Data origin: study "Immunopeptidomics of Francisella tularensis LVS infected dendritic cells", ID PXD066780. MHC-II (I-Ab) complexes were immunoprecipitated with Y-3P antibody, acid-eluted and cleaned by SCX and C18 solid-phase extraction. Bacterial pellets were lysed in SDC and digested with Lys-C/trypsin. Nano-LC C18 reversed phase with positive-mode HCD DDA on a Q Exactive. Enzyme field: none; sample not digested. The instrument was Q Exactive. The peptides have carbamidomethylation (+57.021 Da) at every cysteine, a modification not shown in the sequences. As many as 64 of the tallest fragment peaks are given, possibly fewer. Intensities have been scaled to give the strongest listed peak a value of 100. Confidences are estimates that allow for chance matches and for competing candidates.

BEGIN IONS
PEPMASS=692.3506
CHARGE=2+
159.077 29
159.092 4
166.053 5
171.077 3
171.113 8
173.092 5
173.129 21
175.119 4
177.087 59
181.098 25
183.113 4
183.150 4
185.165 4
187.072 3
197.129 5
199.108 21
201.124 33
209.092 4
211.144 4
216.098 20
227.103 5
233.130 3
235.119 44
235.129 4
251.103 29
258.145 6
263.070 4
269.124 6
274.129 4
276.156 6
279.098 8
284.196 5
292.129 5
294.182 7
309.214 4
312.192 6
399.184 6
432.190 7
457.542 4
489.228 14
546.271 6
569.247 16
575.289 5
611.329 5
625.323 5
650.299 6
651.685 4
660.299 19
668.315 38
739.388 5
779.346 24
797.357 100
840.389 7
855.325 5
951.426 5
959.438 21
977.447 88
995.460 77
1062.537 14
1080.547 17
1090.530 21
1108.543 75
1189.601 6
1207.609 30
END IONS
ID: HPGNYVEPTIVTG
Confidence: secure, 99%
Mods: none
Theoretical neutral mass: 1382.6830 Da
Precursor error: +2.6 ppm
Share of listed intensity explained: 80%
Bond coverage: 7 of 12
Neutral mass: 1382.687 Da
Residues whose order the peaks leave open: H1-P2, G3-Y5, P8-T9, T12-G13
Fragment assignments: 177.09 (y2 +TG); 276.16 (y3 +V); 235.12 (b2 +HP); 569.25 (b5 +GNY); 668.32 (b6 +V); 797.36 (b7 +E); 399.18 (b7++); 995.46 (b9 +PT); 1108.54 (b10 +I); 1207.61 (b11 +V); 159.08 (y2-H2O); 258.15 (y3-H2O); 274.13 (b3-H2O); 650.30 (b6-H2O); 779.35 (b7-H2O); 977.45 (b9-H2O); 489.23 (b9-H2O++); 1090.53 (b10-H2O); 1189.60 (b11-H2O); 1080.55 (a10); 171.11 (PT-CO internal); 173.13 (VT-CO internal); 181.10 (PT-H2O internal); 183.11 (VT-H2O internal); 199.11 (PT internal); 201.12 (VT internal); 209.09 (EP-H2O internal); 227.10 (EP internal); 269.12 (PGN internal); 294.18 (PTI-H2O internal); 312.19 (PTI internal); 432.19 (PGNY internal); 660.30 (PGNYVE internal)